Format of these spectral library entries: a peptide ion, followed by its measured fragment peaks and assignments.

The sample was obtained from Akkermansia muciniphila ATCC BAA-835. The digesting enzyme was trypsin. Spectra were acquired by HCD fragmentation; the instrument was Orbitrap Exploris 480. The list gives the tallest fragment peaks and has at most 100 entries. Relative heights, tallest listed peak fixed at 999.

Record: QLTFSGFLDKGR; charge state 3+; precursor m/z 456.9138
101.0710 81 a1
102.0551 12
120.0806 759 F immonium
129.0657 55
129.1023 49
141.0658 32
145.0611 17 internal-SG
169.1333 22
172.1084 28 y3-NH3^2+
175.1188 45 y1
177.1020 64 internal-GF-CO
180.6212 24 y3^2+
187.1438 16 internal-LT-CO
196.1443 168
197.1281 337 internal-LT-H2O
203.1173 15
205.0968 26 internal-GF
207.1122 57 internal-FS-CO
214.1288 12 y2-H2O
214.1547 218 a2
214.1797 14
215.1386 25 internal-LT
221.1281 486 internal-TF-CO
221.1558 19
224.1388 77 b2-H2O
225.1228 69 b2-NH3
226.1192 12
232.1406 103 y2
233.1649 21
235.1078 33 internal-FS
238.1337 40 y4^2+
242.1485 42 b2
249.1230 112 internal-TF
271.1420 22
274.1186 30 internal-FSG-H2O
280.1661 18
292.1287 83 internal-FSG
294.6764 132 y5^2+
298.1757 12
299.6521 16
308.1603 25
318.1425 12 internal-TFS-H2O
325.1852 49 b3-H2O
326.1702 102 b3-NH3
336.1555 17 internal-TFS
342.8526 15 y9^3+
343.2032 21
360.1773 12
360.2351 406 y3
368.2108 174 y6^2+
370.5272 36
375.1645 17
393.1797 17 internal-TFSG
396.7216 261 y7^2+
405.2131 13 internal-SGFL
411.2021 33
427.2339 80
428.2292 30
431.2325 62 y8-H2O^2+
436.2290 15
439.2360 16
439.5638 13
440.1570 16
440.2374 999 y8^2+
444.9045 63
445.2361 96
450.9100 465 precursor-H2O^3+
454.2475 15
455.2298 16
472.2567 38 b4-H2O
475.1729 17
475.2620 623 y4
475.3508 12
496.2462 15
504.7657 42 y9-H2O^2+
513.7712 406 y9^2+
520.2416 20
533.7740 12
534.2638 14
541.2802 36
542.2728 29
555.2875 54 y10-H2O^2+
559.2880 17 b5-H2O
560.2780 17
564.2949 326 y10^2+
569.2872 19
570.3171 12
571.3208 21 y5-NH3
588.3453 469 y5
598.2958 99
616.3071 229 b6-H2O
620.8343 19 y11^2+
735.4026 171
736.3953 51
763.3777 165 b7-H2O
775.4144 13 y7-NH3
792.4352 280 y7
862.4501 24
879.4672 515 y8
1026.5367 51 y9
Confidence: 0.99